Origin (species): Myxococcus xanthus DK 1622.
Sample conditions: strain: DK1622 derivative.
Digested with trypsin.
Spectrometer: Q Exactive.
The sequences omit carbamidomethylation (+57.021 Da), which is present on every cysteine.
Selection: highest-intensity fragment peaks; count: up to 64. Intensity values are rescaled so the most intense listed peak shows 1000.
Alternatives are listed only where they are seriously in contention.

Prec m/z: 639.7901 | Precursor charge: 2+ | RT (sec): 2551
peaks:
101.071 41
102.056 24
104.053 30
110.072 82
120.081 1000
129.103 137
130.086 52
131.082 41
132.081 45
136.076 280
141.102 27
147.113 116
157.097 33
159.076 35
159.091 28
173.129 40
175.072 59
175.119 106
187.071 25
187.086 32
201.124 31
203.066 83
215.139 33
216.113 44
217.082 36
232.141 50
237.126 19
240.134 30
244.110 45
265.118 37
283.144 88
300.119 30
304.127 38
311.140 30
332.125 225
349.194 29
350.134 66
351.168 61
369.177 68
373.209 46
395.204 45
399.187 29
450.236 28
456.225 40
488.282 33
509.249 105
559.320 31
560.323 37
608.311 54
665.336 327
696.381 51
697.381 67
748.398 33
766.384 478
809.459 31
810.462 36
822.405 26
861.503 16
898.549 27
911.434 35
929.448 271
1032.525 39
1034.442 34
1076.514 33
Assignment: DSFYTGVNYGR
Confidence: confident, 99%
Lower-ranked matches: none
Modified residues: none
Elemental formula: C57H79N15O19
Protein match: HD domain protein (MXAN_5950, Q1CZT6)
Location: 206-216
Organism: Myxococcus xanthus
Precursor neutral mass: 1277.566 Da
Ions assigned:
- 175.119: y1
- 232.141: y2
- 395.204: y3
- 509.249: y4
- 608.311: y5
- 665.336: y6
- 766.384: y7
- 929.448: y8
- 1076.514: y9
- 203.066: b2
- 350.134: b3
- 911.434: y8-18
- 456.225: y8-18^2+
- 332.125: b3-18
- 175.072: a2
- 129.103: internal GV-28
- 131.082: internal TG-28
- 157.097: internal GV
- 159.076: internal TG
- 237.126: internal YT-28
- 265.118: internal YT
- 283.144: internal FY-28
- 311.140: internal FY
- 120.081: imm. F
- 136.076: imm. Y